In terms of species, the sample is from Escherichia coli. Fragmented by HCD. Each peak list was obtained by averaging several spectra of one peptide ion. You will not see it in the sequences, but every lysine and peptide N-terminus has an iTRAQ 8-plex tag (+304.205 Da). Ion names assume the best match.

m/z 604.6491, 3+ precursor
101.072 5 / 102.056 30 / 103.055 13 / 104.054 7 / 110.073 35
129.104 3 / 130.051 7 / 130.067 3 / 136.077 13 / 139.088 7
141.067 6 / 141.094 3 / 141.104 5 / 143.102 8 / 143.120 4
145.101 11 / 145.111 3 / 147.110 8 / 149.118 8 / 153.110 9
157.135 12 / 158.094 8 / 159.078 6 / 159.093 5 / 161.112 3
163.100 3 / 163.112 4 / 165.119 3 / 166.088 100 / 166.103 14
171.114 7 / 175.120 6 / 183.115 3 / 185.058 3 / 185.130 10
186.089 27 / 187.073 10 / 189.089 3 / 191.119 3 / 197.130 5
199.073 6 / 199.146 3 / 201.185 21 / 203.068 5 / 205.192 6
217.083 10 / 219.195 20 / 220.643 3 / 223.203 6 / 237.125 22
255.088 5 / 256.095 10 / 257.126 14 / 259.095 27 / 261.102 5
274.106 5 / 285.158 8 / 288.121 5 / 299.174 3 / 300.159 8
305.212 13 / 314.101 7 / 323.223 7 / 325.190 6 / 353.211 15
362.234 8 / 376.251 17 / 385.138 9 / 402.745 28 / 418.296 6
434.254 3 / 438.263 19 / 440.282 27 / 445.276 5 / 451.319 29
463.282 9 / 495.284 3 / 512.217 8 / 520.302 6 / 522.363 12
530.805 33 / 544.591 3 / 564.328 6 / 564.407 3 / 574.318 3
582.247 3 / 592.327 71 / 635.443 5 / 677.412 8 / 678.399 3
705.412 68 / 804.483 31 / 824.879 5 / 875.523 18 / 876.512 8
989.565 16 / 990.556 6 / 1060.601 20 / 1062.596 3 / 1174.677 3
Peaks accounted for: 102.056 is Imm-E | 166.088 is y1 | 237.125 is y2 | 256.095 is internal-ADS-H2O | 257.126 is internal-ANA | 274.106 is internal-ADS | 285.158 is internal-VAN | 288.121 is internal-SEA | 299.174 is internal-NAI | 300.159 is internal-IAD | 305.212 is tag ion | 362.234 is b1 | 445.276 is b2-H2O | 463.282 is b2 | 564.328 is a3 | 574.318 is b3-H2O | 592.327 is b3 | 677.412 is a4 | 705.412 is b4 | 804.483 is b5 | 875.523 is b6 | 876.512 is b6 13C | 989.565 is b7 | 990.556 is b7 13C | 1060.601 is b8
Best hit: GTEIVANAIADSEAF
Probability correct: 99%
Mods: only the fixed ones | Monoisotopic mass: 1810.9256 Da | Cleavages seen: 10 of 14 | Source protein: Phosphoglycerate kinase (pgk, P0A799) | Residues: 321-335 | Organism: Escherichia coli